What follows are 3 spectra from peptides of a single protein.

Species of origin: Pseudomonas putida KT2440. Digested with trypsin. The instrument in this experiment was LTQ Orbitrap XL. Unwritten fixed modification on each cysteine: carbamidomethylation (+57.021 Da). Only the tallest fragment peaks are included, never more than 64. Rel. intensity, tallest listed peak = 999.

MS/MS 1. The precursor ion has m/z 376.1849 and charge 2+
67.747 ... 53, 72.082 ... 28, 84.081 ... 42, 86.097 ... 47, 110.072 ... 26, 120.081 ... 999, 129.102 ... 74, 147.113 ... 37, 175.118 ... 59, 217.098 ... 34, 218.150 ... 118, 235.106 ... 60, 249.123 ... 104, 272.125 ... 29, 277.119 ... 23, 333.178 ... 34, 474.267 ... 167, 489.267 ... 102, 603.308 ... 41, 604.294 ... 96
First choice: FDGVDAK [99%]
Marked peaks: 147.11 y1; 218.15 y2; 333.18 y3; 489.27 y5; 604.29 y6; 129.10 y1-H2O; 235.11 a2; 272.13 internal DGV; 72.08 imm V; 84.08 imm K-NH3; 120.08 imm F

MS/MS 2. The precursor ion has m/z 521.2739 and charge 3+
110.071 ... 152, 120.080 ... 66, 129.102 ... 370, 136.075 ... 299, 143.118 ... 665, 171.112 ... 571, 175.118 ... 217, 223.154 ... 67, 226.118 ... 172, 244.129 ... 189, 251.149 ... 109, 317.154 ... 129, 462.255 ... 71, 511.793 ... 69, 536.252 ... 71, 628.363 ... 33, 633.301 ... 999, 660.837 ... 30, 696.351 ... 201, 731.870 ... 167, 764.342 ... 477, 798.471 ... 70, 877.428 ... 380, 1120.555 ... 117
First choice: VAASIDKLMPTMER [99%]
Marked peaks: 175.12 y1; 536.25 y4; 633.30 y5; 317.15 y5^2+; 764.34 y6; 877.43 y7; 1120.56 y9; 660.84 y11^2+; 696.35 y12^2+; 731.87 y13^2+; 171.11 b2; 798.47 b8; 143.12 a2; 244.13 internal DK

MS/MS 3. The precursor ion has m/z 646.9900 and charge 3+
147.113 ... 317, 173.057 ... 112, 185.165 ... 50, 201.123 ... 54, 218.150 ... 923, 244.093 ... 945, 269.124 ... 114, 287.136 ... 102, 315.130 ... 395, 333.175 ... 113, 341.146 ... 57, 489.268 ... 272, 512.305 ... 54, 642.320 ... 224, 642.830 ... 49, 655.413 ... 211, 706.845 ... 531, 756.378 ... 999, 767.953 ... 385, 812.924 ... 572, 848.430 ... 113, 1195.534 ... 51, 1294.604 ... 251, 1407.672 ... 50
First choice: GDAALVEFTQRFDGVDAK [99%]
Marked peaks: 147.11 y1; 218.15 y2; 333.18 y3; 489.27 y5; 642.32 y11^2+; 706.85 y12^2+; 756.38 y13^2+; 812.92 y14^2+; 848.43 y15^2+; 173.06 b2; 244.09 b3; 315.13 b4; 201.12 y2-NH3; 287.14 a4

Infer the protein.
Histidinol dehydrogenase (hisD, P59400).

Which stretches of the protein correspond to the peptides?
GDAALVEFTQRFDGVDAK (50-67), FDGVDAK (61-67), VAASIDKLMPTMER (287-300).

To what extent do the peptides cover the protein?
Sequence coverage is 7% (32 of 441 residues).